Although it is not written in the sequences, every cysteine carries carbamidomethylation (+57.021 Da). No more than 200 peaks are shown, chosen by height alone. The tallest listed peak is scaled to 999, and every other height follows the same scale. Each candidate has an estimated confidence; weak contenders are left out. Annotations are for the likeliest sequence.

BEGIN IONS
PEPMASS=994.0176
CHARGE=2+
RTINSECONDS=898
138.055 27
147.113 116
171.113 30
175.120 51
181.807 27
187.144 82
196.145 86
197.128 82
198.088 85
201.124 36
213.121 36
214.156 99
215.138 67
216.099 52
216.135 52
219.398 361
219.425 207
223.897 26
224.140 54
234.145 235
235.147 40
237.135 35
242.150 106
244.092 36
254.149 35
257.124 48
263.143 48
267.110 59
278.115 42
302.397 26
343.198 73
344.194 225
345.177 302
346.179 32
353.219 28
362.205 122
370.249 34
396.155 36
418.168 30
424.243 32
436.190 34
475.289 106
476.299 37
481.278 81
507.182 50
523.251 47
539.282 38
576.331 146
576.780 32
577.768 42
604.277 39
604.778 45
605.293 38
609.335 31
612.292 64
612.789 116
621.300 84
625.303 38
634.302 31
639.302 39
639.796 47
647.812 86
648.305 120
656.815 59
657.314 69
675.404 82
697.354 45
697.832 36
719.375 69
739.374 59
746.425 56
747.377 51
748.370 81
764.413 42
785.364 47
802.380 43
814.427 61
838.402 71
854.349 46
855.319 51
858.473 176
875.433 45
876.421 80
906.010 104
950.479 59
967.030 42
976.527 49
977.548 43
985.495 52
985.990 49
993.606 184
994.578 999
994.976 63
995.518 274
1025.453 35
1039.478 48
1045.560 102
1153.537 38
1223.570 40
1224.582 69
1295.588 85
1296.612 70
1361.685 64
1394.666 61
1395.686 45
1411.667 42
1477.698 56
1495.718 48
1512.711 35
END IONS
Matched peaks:
147.113  y1
171.113  int(AV)
187.144  int(TI-CO)
197.128  int(TI-H2O)
198.088  int(QS-H2O)
201.124  int(VT)
214.156  a2
215.138  int(TI)
216.099  int(QS)
216.135  y2-H2O
224.140  b2-H2O
234.145  y2
235.147  y2 isotope
242.150  b2
257.124  int(NAA)
267.110  int(EH)
278.115  int(YN)
343.198  int(TIQ)
344.194  y3-H2O
345.177  y3-NH3
346.179  y3-NH3 isotope
353.219  b3-NH3
362.205  y3
370.249  b3
396.155  int(EHE)
475.289  y4
481.278  b4-NH3
539.282  y10-NH3++
576.331  y5
576.780  b9-H2O++
609.335  b5-H2O
612.292  b10-H2O++
612.789  b10-NH3++
621.300  b10++
647.812  b11-H2O++
648.305  b11-NH3++
656.815  b11++
657.314  b11++ isotope
675.404  y6
697.354  b12-H2O++
697.832  b12-NH3++
747.377  b6-NH3
748.370  b13-NH3++
764.413  b6
875.433  b7-H2O
876.421  b7-NH3
985.495  precursor-NH3++
985.990  precursor-NH3++ isotope
1039.478  b8-NH3
1153.537  b9-NH3
1223.570  b10-H2O
1224.582  b10-NH3
1295.588  b11-NH3
1394.666  b12-NH3
1495.718  b13-NH3
Candidates, best first:
1) QLKQEHEYNAAVTIQSK (99%)
Formula: C86H139N25O29
Calculated monoisotopic mass: 1986.0171 Da
Explained intensity: 48%
Backbone bonds with an ion: 10 of 16
Taxon: Saccharomyces cerevisiae
Observed mass: 1986.021 Da

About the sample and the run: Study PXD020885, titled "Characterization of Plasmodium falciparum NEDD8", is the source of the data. The sample originates from Saccharomyces cerevisiae. Recorded for this sample: strain: BY4741; material: anti-HA immunoprecipitate of cell lysate; genotype: rub1 deletion expressing HA-tagged P. falciparum NEDD8; treatment: anti-HA immunoprecipitation; medium: YPD; extract: in-gel tryptic digest. Enzyme used for proteolysis: trypsin. Instrument = Q Exactive HF; fragmentation = HCD.